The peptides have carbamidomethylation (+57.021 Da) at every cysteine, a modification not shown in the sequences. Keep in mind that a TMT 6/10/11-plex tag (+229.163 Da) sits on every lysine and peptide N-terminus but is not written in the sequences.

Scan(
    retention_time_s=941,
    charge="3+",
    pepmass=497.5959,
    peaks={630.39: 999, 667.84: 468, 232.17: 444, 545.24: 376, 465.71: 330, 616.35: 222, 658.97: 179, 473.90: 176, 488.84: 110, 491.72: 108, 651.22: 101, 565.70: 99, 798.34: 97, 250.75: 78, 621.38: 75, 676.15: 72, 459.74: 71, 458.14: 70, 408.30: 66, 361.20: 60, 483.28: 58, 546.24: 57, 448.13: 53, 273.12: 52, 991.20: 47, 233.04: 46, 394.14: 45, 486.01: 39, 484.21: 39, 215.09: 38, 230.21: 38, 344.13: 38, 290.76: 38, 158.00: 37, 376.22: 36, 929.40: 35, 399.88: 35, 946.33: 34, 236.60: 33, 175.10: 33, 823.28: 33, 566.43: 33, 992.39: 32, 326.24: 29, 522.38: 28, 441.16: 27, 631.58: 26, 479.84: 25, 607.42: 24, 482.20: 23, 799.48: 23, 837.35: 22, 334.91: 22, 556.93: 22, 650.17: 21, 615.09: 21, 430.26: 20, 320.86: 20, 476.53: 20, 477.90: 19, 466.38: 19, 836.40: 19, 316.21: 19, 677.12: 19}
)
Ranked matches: {"NRPAFMPSEGR": "confident"}
Mods: only the fixed ones; Share of listed intensity explained: 56%; Protein match: Alpha-actinin-1 (ACTN1, P12814); Taxon: Homo sapiens
Fragment annotation: y1 at 175.10, y2-NH3 at 215.09, y2 at 232.17, y5^2 at 273.12, a1 at 316.21, y3 at 361.20, b5^2 at 408.30, y4 at 448.13, b6^2 at 473.90, b2-NH3 at 483.28, p-H2O^3 at 491.72, b7^2 at 522.38, y5 at 545.24, y5 isotope at 546.24, b9^2 at 630.39, b4-NH3 at 651.22, b10^2 at 658.97, y6 at 676.15, y6 isotope at 677.12, b5-NH3 at 798.34, b5-NH3 isotope at 799.48, y7 at 823.28, b6 at 946.33

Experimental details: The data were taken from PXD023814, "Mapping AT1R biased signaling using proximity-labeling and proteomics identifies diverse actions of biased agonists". The biological material was derived from Homo sapiens. Experimental condition: material: cells (streptavidin-enriched proximity-labeled proteins); genotype: doxycycline-inducible AT1R-APEX overexpression; extract: biotin-streptavidin enrichment; method: TMT multiplexed labeling, Orbitrap. Proteins were digested with trypsin. Fragmentation: CID. Fragment masses are of low resolution, good to about 0.5 m/z.